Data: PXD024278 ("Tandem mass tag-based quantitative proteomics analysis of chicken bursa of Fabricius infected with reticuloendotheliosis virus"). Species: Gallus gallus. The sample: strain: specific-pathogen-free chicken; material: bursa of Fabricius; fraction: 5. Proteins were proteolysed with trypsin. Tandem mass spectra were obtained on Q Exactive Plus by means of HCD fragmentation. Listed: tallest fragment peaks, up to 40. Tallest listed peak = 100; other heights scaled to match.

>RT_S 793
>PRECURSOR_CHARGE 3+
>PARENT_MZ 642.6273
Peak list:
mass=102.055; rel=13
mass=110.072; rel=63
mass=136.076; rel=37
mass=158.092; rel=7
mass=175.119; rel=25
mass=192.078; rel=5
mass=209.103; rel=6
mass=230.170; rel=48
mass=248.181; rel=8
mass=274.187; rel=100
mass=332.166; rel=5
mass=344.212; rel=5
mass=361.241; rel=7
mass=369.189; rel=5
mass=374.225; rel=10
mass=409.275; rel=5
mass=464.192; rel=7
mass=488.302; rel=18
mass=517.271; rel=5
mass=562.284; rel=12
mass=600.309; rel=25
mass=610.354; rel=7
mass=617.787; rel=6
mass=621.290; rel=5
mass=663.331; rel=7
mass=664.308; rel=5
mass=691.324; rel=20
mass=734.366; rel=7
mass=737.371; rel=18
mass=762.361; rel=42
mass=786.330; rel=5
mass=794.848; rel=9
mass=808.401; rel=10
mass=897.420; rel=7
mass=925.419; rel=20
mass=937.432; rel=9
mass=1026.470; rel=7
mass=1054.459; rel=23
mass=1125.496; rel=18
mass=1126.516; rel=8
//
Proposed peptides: {"[+229.1629]-NW[+31.9898]EAYEAHM[+15.9949]QDVR": "good"}
Elemental formula: C79[13C]4H121N22[15N]O28S
Monoisotopic mass: 1924.8577 Da
Precursor error: +1.2 ppm
Share of listed intensity explained: 81%
Order not fixed by the main ion series: Q10-D11
Assignments: y1 (175.12) | y2 (274.19) | y4 (517.27) | y5 (664.31) | b1 (344.21) | b2 (562.28) | b3 (691.32) | b4 (762.36) | b5 (925.42) | b6 (1054.46) | b7 (1125.50) | y1-NH3 (158.09) | y5-CH4SO (600.31) | y6-CH4SO (737.37) | y7-CH4SO (808.40) | a3 (663.33) | a4 (734.37) | a6 (1026.47) | precursor-CH4SO^3+ (621.29) | internal AH (209.10) | E immonium (102.06) | H immonium (110.07) | Y immonium (136.08) | tag ion (230.17)